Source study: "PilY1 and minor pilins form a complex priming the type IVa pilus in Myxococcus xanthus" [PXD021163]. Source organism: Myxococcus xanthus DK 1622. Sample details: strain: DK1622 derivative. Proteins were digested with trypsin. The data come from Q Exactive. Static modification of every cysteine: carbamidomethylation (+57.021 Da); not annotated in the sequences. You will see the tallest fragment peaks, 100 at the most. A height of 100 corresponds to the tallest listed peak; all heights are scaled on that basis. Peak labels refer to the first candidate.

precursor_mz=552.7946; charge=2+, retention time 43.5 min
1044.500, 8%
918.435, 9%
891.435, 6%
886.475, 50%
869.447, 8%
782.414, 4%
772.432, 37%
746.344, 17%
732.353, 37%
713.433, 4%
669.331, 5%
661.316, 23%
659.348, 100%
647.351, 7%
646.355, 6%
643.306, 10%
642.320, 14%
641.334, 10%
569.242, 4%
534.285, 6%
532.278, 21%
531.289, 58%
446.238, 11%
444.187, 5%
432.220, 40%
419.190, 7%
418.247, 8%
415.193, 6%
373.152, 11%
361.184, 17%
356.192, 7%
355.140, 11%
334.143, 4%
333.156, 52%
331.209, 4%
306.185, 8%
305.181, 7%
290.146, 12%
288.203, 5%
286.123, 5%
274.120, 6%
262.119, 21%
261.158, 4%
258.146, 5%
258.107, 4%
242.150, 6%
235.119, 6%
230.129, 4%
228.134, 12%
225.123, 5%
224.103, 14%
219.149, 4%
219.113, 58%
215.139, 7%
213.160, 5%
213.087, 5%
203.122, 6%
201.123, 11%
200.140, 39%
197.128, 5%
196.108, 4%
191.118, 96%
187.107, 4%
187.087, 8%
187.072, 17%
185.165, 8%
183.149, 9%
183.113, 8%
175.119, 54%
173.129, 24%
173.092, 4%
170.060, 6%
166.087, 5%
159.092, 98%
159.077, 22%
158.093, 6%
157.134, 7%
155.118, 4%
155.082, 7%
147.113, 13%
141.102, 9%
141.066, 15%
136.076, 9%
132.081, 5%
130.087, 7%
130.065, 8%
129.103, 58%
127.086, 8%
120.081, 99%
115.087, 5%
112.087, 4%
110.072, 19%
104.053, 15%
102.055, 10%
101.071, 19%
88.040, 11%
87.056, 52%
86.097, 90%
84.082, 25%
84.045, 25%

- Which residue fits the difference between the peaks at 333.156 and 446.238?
  They sit 113.082 apart, and that matches leucine or isoleucine (L/I) (residue mass 113.084).

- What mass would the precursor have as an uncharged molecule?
  Take the m/z, subtract 1.00728, multiply what remains by 2, and you get 1103.575 Da.

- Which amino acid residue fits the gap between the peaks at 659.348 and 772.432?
  The two peaks differ by 113.084; this matches leucine or isoleucine (L/I), residue mass 113.084.

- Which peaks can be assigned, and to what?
  175.119: y1+, 361.184: y3+, 432.220: y4+, 531.289: y5+, 659.348: y6+, 772.432: y7+, 886.475: y8+, 219.113: b2+, 333.156: b3+, 446.238: b4+, 158.093: y1-NH3+, 415.193: y4-NH3+, 641.334: y6-H2O+, 642.320: y6-NH3+, 869.447: y8-NH3+, 191.118: a2+, 418.247: a4+, 200.140: internal NI-CO, 228.134: internal NI, 242.150: internal IQ, 258.107: internal AGE, 262.119: internal FN, 356.192: internal NIQ, 84.045: imm. E-H2O, 86.097: imm. L/I, 87.056: imm. N, 101.071: imm. Q, 102.055: imm. E, 112.087: imm. R-NH3, 120.081: imm. F

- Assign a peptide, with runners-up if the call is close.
  AFNIQVAGER (secure, 99%)
Another precursor seems to contribute: ADWAELEDR/2 at m/z 552.75, with 187.072: b2+, 290.146: y2+, 373.152: b3+, 419.190: y3+, 444.187: b4+, 661.316: y5+, 732.353: y6+, 918.435: y7+